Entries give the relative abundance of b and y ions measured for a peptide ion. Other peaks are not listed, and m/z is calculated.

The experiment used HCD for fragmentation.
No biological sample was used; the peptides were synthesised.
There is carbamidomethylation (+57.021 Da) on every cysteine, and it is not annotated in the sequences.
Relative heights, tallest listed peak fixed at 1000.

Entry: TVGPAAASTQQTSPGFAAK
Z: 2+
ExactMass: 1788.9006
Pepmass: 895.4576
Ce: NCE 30
mz: [147.113,201.123,218.150,258.145,289.187,590.330,647.325,677.362,682.844,766.889,778.409,795.400,906.468,1034.526,1135.574,1222.606,1293.643,1364.680]
rel: [175,146,126,118,178,1000,83,256,103,538,459,853,212,296,354,686,772,364]
ann: ["y(1)","b(2)","y(2)","b(3)","y(3)","y(6)","y(13)^2+","y(7)","y(14)^2+","y(16)^2+","y(8)","y(17)^2+","y(9)","y(10)","y(11)","y(12)","y(13)","y(14)"]

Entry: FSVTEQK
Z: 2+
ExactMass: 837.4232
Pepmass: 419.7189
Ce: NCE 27
mz: [147.113,235.108,275.171,302.669,334.176,346.185,404.214,435.224,505.262,564.266,604.330,691.362]
rel: [54,394,213,37,9,7,80,14,608,6,859,1000]
ann: ["y(1)","b(2)","y(2)","y(5)^2+","b(3)","y(6)^2+","y(3)","b(4)","y(4)","b(5)","y(5)","y(6)"]

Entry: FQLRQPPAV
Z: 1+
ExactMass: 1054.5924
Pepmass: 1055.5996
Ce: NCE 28
mz: [276.134,286.176,383.229,511.287,545.319,667.389,673.378,938.521]
rel: [91,95,1000,40,670,44,881,97]
ann: ["b(2)","y(3)","y(4)","y(5)","b(4)","y(6)","b(5)","b(8)"]

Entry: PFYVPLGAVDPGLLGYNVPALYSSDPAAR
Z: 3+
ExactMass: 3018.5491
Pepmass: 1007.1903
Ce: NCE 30
mz: [175.119,245.128,246.156,408.192,414.246,507.260,529.273,574.291,604.313,616.305,717.397,774.419,845.456,866.400,944.524,979.484,1050.521,1059.551,1147.574,1156.604,1213.625,1246.643,1326.709,1360.686,1439.793,1496.815,1580.770]
rel: [70,177,18,462,668,281,53,168,27,51,56,55,75,230,103,109,66,163,1000,30,69,55,91,68,42,37,41]
ann: ["y(1)","b(2)","y(2)","b(3)","y(4)","b(4)","y(5)","y(11)^2+","b(5)","y(6)","b(6)","b(7)","b(8)","y(8)","b(9)","y(9)","y(10)","b(10)","y(11)","b(11)","b(12)","y(12)","b(13)","y(13)","b(14)","b(15)","y(15)"]

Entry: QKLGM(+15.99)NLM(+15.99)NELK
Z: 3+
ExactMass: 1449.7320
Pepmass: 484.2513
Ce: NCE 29
mz: [147.113,257.161,260.197,325.663,344.676,370.245,382.205,389.239,439.226,503.282,512.744,574.302,597.797,650.318,661.844,688.345,763.402,877.445,1081.502]
rel: [316,11,334,36,30,34,146,69,14,465,12,44,38,1000,132,98,199,124,13]
ann: ["y(1)","b(2)","y(2)","y(5)^2+","b(6)^2+","b(3)","y(6)^2+","y(3)","y(7)^2+","y(4)","y(8)^2+","b(5)","y(10)^2+","y(5)","y(11)^2+","b(6)","y(6)","y(7)","y(9)"]

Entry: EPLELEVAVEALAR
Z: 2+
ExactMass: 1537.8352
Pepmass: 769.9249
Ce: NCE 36
mz: [175.119,227.103,246.156,340.187,359.240,430.277,469.229,559.320,582.313,658.388,729.425,828.494,957.536,1070.620,1199.663,1312.747]
rel: [307,118,49,184,39,265,100,129,53,274,904,819,1000,827,437,154]
ann: ["y(1)","b(2)","y(2)","b(3)","y(3)","y(4)","b(4)","y(5)","b(5)","y(6)","y(7)","y(8)","y(9)","y(10)","y(11)","y(12)"]

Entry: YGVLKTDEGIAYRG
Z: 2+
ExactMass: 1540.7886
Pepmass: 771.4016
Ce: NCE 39
mz: [221.092,232.140,320.160,466.241,579.325,636.346,765.389,880.416,963.478,981.464,1109.559,1222.643]
rel: [1000,84,479,159,112,378,854,314,132,855,498,126]
ann: ["b(2)","y(2)","b(3)","y(4)","y(5)","y(6)","y(7)","y(8)","b(9)","y(9)","y(10)","y(11)"]

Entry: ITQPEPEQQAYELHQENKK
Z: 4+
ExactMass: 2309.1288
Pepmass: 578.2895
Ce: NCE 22
mz: [147.113,215.139,343.198,440.250,448.751,463.237,505.923,513.272,569.293,581.288,594.804,630.323,656.653,666.346,694.352,699.340,758.381,795.388,871.429,923.447,984.477]
rel: [40,148,271,86,46,123,220,179,894,952,640,1000,591,57,901,128,426,183,333,80,42]
ann: ["y(1)","b(2)","b(3)","b(4)","y(7)^2+","y(11)^3+","y(12)^3+","y(8)^2+","b(5)","y(14)^3+","y(9)^2+","y(10)^2+","y(16)^3+","b(6)","y(11)^2+","y(17)^3+","y(12)^2+","b(7)","y(14)^2+","b(8)","y(16)^2+"]

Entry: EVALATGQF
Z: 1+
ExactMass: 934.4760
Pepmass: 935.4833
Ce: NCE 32
mz: [166.086,229.118,294.145,300.155,351.166,413.239,452.214,484.277,523.251,585.324,636.335,642.346]
rel: [13,312,158,1000,96,280,111,150,54,42,32,24]
ann: ["y(1)","b(2)","y(2)","b(3)","y(3)","b(4)","y(4)","b(5)","y(5)","b(6)","y(6)","b(7)"]

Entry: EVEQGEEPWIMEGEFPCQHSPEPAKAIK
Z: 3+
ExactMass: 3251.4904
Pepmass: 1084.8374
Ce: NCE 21
mz: [229.118,358.161,486.219,543.241,731.877,801.326,805.411,898.443,962.965,1028.485,1197.542,1226.593,1291.114,1355.636,1448.176,1512.697,1562.231]
rel: [101,101,88,65,250,218,63,131,147,428,62,1000,223,98,158,81,74]
ann: ["b(2)","b(3)","b(4)","b(5)","y(13)^2+","b(7)","y(14)^2+","y(16)^2+","y(17)^2+","y(18)^2+","b(10)","y(21)^2+","y(22)^2+","y(23)^2+","y(25)^2+","y(26)^2+","y(27)^2+"]